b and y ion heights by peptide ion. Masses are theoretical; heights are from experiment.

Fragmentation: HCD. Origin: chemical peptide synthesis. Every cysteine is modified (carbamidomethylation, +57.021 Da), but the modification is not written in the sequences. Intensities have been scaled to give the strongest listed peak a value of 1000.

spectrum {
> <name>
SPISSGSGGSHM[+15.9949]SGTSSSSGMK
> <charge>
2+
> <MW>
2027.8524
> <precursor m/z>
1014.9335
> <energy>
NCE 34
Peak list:
278.15: 1000 (y2)
147.11: 631 (y1)
185.09: 253 (b2)
1557.63: 191 (y17)
}

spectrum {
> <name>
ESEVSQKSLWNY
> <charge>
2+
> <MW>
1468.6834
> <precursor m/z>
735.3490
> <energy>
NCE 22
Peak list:
296.12: 1000 (y2)
1025.51: 590 (y8)
1174.57: 430 (b10)
988.49: 300 (b9)
346.12: 250 (b3)
482.20: 250 (y3)
1124.57: 200 (y9)
810.41: 180 (y6)
445.19: 170 (b4)
182.08: 150 (y1)
938.47: 120 (y7)
627.31: 100 (y10++)
1253.62: 70 (y10)
217.08: 60 (b2)
660.28: 60 (b6)
875.41: 60 (b8)
595.29: 50 (y4)
532.22: 40 (b5)
682.32: 40 (y5)
562.79: 30 (y9++)
670.83: 30 (y11++)
788.38: 30 (b7)
}

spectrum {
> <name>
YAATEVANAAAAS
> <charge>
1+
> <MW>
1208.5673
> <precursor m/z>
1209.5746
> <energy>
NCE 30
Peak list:
891.42: 1000 (b9)
706.34: 700 (b7)
536.24: 640 (b5)
962.46: 620 (b10)
820.38: 570 (b8)
306.14: 510 (b3)
635.30: 510 (b6)
235.11: 290 (b2)
}

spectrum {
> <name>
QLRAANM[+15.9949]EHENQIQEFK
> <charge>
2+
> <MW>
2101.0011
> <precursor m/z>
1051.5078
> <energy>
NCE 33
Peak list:
294.18: 1000 (y2)
551.28: 863 (y4)
664.37: 561 (y5)
147.11: 504 (y1)
534.26: 296 (b9++)
423.22: 234 (y3)
242.15: 225 (b2)
792.43: 192 (y6)
}

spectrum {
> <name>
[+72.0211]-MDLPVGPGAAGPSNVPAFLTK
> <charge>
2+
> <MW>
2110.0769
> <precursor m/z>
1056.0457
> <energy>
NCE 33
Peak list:
676.40: 1000 (y6)
1130.62: 533 (y11)
1483.79: 366 (y16)
1201.66: 322 (y12)
1426.77: 300 (y15)
1073.60: 263 (y10)
840.46: 246 (y18++)
1679.91: 201 (y18)
742.40: 167 (y16++)
361.24: 163 (y3)
508.31: 154 (y4)
248.16: 147 (y2)
147.11: 139 (y1)
713.89: 121 (y15++)
775.47: 95 (y7)
1329.72: 70 (y14)
1272.69: 70 (y13)
889.51: 70 (y8)
579.35: 30 (y5)
}